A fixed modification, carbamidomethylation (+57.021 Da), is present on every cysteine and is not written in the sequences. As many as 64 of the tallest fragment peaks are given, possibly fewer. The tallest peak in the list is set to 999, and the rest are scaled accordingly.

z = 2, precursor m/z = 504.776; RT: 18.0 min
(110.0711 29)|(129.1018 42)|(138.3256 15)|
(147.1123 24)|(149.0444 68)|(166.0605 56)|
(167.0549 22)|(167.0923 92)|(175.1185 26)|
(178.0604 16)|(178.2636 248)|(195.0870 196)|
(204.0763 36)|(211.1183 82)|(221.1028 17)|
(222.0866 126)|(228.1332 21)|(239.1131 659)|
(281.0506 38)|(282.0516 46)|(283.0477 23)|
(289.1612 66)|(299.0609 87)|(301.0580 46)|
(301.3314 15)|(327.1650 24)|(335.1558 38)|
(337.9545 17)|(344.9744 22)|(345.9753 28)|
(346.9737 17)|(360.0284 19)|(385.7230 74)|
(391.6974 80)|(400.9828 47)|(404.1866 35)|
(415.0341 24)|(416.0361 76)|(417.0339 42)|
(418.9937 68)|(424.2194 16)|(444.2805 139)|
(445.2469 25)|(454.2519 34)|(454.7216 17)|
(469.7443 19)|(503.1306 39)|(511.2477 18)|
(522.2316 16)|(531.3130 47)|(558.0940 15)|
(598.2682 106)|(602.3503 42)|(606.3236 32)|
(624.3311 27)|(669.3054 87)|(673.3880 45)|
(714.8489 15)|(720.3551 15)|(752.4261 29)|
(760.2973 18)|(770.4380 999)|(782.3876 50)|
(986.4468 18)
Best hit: THPAASPSLK
Estimated confidence: near certain
Modified residues: none | Formula: C44H73N13O14 | Calculated mass: 1007.5400 Da | Intensity explained: 51% | Source protein: Ankyrin 2 (ANK2, A0A2I3MZ30) | Location: 1813-1822 | Observed mass: 1007.537 Da
What each peak is:
y8: 770.4380
b2: 239.1131
y4: 444.2805
a2: 211.1183
y8^2: 385.7230
y5: 531.3130
y7: 673.3880
y1-18: 129.1018
y6: 602.3503
y9^2: 454.2519
H immonium: 110.0711
y8-18: 752.4261
y9-18^2: 445.2469
internal PAAS: 327.1650
y1: 147.1123
internal PAASPS: 511.2477
b2-18: 221.1028
internal PAASP: 424.2194

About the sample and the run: Putamen and entorhinal cortex patches lysed in RIPA; 5 µg protein short SDS-PAGE, in-gel trypsin digestion, peptide extraction; label-free LC-MS/MS on Orbitrap Fusion Lumos. Conditions of this sample: organism: Papio (baboon). Protease for the digest: trypsin. Spectra from Orbitrap Fusion Lumos, fragmentation method HCD.